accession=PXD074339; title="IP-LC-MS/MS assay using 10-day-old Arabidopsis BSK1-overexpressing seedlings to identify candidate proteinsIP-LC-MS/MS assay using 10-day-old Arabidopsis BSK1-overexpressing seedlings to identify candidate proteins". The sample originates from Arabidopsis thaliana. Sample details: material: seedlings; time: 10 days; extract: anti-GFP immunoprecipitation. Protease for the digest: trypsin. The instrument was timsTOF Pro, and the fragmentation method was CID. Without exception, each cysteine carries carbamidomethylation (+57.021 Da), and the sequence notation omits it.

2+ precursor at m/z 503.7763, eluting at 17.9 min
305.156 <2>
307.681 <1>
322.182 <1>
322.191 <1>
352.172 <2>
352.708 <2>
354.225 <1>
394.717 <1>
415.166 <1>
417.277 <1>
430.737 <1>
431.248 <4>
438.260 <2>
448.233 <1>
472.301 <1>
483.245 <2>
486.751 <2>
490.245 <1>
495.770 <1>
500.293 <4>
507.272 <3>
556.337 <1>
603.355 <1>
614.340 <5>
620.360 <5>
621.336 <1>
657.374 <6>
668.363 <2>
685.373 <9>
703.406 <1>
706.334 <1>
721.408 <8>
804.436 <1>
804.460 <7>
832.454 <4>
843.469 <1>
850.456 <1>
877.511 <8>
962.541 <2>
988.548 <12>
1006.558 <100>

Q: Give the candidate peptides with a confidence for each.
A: ERTLNAFR (0.99)

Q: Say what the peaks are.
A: 1006.558: p; 685.373: b6; 721.408: y6; 877.511: y7; 657.374: a6; 620.360: y5; 614.340: b5; 500.293: b4; 507.272: y4; 490.245: y4-NH3; 322.191: y2